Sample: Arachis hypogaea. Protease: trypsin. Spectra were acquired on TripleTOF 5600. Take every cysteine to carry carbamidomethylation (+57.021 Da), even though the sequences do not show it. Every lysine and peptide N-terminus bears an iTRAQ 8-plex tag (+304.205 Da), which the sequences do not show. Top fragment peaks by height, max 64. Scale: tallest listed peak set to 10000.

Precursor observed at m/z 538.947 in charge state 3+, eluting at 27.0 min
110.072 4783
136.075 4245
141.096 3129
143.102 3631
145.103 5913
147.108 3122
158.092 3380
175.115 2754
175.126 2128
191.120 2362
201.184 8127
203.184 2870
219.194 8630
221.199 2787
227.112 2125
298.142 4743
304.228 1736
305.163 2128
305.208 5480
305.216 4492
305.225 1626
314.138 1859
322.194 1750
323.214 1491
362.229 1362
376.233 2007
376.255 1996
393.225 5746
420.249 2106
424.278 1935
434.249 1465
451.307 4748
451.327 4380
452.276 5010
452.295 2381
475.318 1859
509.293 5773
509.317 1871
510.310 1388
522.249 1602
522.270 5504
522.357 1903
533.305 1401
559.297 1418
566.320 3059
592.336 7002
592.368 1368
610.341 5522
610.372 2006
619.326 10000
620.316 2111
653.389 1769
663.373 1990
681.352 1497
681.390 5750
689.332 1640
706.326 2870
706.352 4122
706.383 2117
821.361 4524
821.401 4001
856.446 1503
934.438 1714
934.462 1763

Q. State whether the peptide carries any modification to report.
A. No reportable modification.

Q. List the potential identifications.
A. FGTALDSPEAFR
Est. probability: 99%

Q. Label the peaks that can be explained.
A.
y(1)-NH3+ 158.092
internal PEA 298.142
y(2)-NH3+ 305.163
intact tag 305.216
internal SPE 314.138
y(3)+ 393.225
a(1)+ 424.278
b(1)+ 452.276
b(2)+ 509.293
y(4)+ 522.270
b(3)-H2O+ 592.336
b(3)+ 610.341
y(5)+ 619.326
a(4)+ 653.389
b(4)-H2O+ 663.373
b(4)+ 681.390
y(6)-NH3+ 689.332
y(6)+ 706.352
y(8)+ 934.462

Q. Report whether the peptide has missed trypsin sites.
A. Missed cleavages: none.

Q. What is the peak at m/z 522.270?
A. At m/z 522.270 the ion is y(4)+, which denotes the last 4 residues (EAFR), charge 1+.

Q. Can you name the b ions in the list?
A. b1, b2, b3 and b4.